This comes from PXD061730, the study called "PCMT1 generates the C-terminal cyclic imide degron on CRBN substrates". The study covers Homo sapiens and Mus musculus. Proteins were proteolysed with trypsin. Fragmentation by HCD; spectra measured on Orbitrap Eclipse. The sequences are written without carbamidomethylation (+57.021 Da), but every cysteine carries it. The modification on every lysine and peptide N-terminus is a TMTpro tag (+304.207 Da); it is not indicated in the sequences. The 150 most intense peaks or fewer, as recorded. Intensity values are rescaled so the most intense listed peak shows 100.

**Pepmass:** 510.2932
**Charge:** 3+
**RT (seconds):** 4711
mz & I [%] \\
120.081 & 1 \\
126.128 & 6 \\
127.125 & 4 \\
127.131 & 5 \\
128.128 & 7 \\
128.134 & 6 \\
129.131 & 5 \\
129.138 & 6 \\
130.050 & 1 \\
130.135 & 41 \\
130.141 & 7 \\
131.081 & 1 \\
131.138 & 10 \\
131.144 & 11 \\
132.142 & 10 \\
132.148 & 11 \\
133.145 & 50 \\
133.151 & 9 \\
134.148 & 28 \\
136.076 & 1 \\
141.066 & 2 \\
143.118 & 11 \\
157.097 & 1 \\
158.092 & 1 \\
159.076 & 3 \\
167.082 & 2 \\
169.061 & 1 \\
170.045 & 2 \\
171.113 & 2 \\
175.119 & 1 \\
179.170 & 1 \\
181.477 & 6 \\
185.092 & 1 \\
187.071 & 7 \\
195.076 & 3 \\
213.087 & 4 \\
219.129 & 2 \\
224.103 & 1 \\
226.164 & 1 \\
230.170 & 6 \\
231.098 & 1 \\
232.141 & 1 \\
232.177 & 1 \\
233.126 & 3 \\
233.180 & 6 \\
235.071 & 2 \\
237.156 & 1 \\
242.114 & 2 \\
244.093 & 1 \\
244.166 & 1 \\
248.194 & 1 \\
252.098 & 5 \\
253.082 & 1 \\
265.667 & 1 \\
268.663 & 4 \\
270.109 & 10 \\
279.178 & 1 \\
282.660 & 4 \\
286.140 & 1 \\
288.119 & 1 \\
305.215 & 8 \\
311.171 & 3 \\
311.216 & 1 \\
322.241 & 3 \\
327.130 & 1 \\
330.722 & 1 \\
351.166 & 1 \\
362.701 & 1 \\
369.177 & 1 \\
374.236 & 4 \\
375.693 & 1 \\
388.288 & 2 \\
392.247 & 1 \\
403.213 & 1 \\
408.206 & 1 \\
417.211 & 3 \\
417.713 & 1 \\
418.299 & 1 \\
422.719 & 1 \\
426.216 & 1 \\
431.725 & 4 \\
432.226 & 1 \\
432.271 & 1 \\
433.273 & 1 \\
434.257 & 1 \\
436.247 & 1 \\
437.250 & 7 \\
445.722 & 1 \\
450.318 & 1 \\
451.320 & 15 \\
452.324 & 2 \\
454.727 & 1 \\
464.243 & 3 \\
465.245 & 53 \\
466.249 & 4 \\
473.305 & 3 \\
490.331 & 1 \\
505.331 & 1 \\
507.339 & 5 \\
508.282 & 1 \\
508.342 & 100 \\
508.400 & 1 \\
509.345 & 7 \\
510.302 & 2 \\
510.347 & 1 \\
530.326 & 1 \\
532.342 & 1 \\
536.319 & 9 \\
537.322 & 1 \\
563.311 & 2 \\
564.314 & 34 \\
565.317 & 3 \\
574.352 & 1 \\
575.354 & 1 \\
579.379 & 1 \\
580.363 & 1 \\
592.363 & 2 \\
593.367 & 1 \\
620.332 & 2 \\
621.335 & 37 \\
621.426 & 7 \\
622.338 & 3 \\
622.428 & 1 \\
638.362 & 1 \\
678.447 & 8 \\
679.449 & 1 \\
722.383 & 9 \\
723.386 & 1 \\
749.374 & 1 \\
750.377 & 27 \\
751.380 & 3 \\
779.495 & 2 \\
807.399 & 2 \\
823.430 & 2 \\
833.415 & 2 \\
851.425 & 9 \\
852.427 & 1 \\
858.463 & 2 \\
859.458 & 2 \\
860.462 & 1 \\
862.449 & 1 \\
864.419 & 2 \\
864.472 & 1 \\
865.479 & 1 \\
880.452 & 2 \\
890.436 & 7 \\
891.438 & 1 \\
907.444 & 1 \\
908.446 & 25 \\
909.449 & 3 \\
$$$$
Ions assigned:
451.320: y1 +K
226.164: y1 2+
508.342: y2 +G
621.426: y3 +I
311.216: y3 2+
678.447: y4 +G
779.495: y5 +T
465.245: b1 +C
564.314: b2 +V
621.335: b3 +G
750.377: b4 +E
851.425: b5 +T
908.446: b6 +G
490.331: y2-H2O
833.415: b5-H2O
890.436: b6-H2O
437.250: a1
536.319: a2
722.383: a4
823.430: a5
880.452: a6
131.081: int(TG-CO)
141.066: int(TG-H2O)
143.118: int(GI-CO)
157.097: int(VG)
159.076: int(TG)
169.061: int(GE-H2O)
171.113: int(GI)
187.071: int(GE)
213.087: int(ET-H2O)
231.098: int(ET)
270.109: int(GET-H2O)
286.140: int(VGE)
288.119: int(GET)
305.215: whole tag
126.128: reporter ion
127.125: reporter ion
127.131: reporter ion
128.128: reporter ion
128.134: reporter ion
129.131: reporter ion
129.138: reporter ion
130.135: reporter ion
130.141: reporter ion
131.138: reporter ion
131.144: reporter ion
132.142: reporter ion
132.148: reporter ion
133.145: reporter ion
133.151: reporter ion
134.148: reporter ion
452.324: y1 M+1
466.249: b1 M+1
509.345: y2 M+1
510.347: y2 M+2
537.322: a2 M+1
565.317: b2 M+1
622.338: b3 M+1
622.428: y3 M+1
679.449: y4 M+1
723.386: a4 M+1
751.380: b4 M+1
852.427: b5 M+1
891.438: b6-H2O M+1
909.449: b6 M+1
First choice: CVGETGIGK
Certainty: low, 50%
Other possibilities: CVGETGLGK (low, 50%)